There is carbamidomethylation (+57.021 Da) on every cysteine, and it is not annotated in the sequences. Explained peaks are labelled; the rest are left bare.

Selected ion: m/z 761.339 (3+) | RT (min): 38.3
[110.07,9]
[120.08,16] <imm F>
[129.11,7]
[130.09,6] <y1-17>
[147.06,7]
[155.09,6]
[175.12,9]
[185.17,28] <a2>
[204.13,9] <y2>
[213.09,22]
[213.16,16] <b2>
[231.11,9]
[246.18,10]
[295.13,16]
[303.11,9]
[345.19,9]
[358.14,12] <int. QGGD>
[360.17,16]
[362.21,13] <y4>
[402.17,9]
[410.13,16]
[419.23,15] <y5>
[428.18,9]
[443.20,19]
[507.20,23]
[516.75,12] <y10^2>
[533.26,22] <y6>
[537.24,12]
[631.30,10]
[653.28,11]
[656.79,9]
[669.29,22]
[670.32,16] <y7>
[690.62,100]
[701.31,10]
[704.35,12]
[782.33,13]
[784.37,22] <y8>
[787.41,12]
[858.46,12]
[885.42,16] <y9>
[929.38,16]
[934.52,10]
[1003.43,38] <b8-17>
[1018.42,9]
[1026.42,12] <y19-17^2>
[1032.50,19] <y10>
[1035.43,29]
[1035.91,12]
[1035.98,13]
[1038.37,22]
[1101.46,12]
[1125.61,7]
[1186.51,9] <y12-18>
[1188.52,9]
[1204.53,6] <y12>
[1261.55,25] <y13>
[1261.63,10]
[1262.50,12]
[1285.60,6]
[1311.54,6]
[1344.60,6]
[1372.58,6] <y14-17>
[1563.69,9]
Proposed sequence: VIPQFM(ox)CQGGDFTNHNGTGGK selected as M+1
Certainty: 90%
Modified residues: oxidation on M6 | Molecular formula: C96H145N29O32S2 | Monoisotopic mass: 2280.0052 Da | Explained intensity: 34% | Cleavages seen: 11 of 20 | Order taken from the database: V1-I2, P3-Q8, G10-D11, T18-G19, G20-K21

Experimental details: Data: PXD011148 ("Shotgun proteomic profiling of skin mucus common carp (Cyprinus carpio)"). Sample from Cyprinus carpio. Sample details: material: skin mucus; treatment: Ichthyophthirius multifiliis exposure by cohabitation; time: 9 days post-exposure; group: exposed 9 days. The peptides result from digestion with trypsin. These spectra were measured on TripleTOF 5600.